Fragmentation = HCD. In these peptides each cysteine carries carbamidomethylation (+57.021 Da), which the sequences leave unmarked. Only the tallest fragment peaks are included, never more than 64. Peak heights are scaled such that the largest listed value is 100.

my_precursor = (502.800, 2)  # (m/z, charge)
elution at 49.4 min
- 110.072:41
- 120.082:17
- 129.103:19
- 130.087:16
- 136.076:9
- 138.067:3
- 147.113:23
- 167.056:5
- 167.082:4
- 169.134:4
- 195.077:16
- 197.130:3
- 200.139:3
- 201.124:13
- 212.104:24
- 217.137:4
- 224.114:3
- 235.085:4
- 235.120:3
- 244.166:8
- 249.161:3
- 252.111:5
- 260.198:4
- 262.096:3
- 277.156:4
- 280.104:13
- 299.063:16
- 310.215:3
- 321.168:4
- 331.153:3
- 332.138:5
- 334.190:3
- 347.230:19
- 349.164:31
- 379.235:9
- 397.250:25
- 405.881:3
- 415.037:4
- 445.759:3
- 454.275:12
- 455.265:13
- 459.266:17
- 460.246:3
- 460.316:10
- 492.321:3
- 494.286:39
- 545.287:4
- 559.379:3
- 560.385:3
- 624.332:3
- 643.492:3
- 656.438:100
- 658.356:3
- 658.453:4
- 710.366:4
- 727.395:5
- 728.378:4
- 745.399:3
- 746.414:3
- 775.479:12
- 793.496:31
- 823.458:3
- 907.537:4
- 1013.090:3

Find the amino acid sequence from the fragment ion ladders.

Precursor record: m/z 502.800 | charge 2+ | neutral mass 1003.585 Da.

The y ladder begins at 19.018 (water plus a proton) and is read from the C-terminus:
y1 147.113: +128.095 = K
y2 260.198: +113.085 = L/I
y3 347.230: +87.032 = S
y4 460.316: +113.086 = L/I
y5 559.379: +99.063 = V
y6 656.438: +97.059 = P
y7 793.496: +137.058 = H
y8 907.537: +114.041 = N
Last y -> MH+ (whole peptide): 97.06 = P

b series, reading in from the N-terminus, initial value a proton (1.007):
b2 212.104: +211.097 = a gap that may be N + P (this step gives no order)
b3 349.164: +137.060 = H
b5 545.287: +196.123 = a gap that may be P + V (this step gives no order)
b7 745.399: +200.112 = a gap that may be L/I + S, or T + V (this step gives no order)
Step from the last b ion to MH+ less water: 241.18 = a gap that may be K + L/I (this step gives no order)

This spectrum was matched to PNHPVISLK, which has a computed mass of 1003.581 Da. Caveat: nothing in these steps tells L from I.

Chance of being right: 0.99
Fragment annotation: imm. H = 110.072, y1-H2O = 129.103, y1-NH3 = 130.087, y1 = 147.113, int. PV-CO = 169.134, b2-NH3 = 195.077, int. PV = 197.130, int. IS = 201.124, b2 = 212.104, int. NH-CO = 224.114, int. HP = 235.120, int. NH = 252.111, y2 = 260.198, int. PVI = 310.215, a3 = 321.168, b3-H2O = 331.153, b3-NH3 = 332.138, int. HPV = 334.190, y3 = 347.230, b3 = 349.164, y7++ = 397.250, y8-NH3++ = 445.759, y8++ = 454.275, y4 = 460.316, prec-NH3++ = 494.286, b5 = 545.287, y5 = 559.379, y6 = 656.438, b7-H2O = 727.395, b7-NH3 = 728.378, b7 = 745.399, y7-H2O = 775.479, y7 = 793.496, y8 = 907.537